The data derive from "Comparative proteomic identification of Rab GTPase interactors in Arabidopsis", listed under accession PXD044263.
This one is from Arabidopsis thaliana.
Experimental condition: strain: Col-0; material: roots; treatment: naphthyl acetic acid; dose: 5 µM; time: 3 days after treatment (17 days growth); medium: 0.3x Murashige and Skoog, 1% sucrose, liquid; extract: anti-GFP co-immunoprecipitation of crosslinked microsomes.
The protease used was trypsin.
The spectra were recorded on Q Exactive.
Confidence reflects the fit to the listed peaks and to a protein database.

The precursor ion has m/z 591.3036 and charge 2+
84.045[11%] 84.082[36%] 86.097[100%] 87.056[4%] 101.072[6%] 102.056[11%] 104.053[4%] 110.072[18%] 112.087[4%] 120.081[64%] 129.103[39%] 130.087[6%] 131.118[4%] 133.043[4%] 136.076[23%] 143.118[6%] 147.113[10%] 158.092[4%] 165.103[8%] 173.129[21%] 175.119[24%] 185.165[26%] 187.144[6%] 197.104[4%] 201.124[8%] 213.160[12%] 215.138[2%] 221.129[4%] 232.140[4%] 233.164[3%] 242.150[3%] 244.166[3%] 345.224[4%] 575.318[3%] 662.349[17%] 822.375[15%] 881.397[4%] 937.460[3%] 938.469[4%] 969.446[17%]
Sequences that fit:
- VLFC[+57.0215]STEIGR: 99%
Precursor mass error: +1.4 ppm | Matched intensity: 58% | Bonds covered: 7 of 9 | Neutral mass: 1180.593 Da
What each peak is: Imm-E-H2O (84.05) | Imm-L/I (86.10) | Imm-E (102.06) | Imm-R-NH3 (112.09) | Imm-F (120.08) | Imm-C(cam) (133.04) | y1-NH3 (158.09) | y1 (175.12) | a2 (185.17) | b2 (213.16) | y2 (232.14) | y3 (345.22) | y5 (575.32) | y6 (662.35) | y7 (822.38) | y8 (969.45)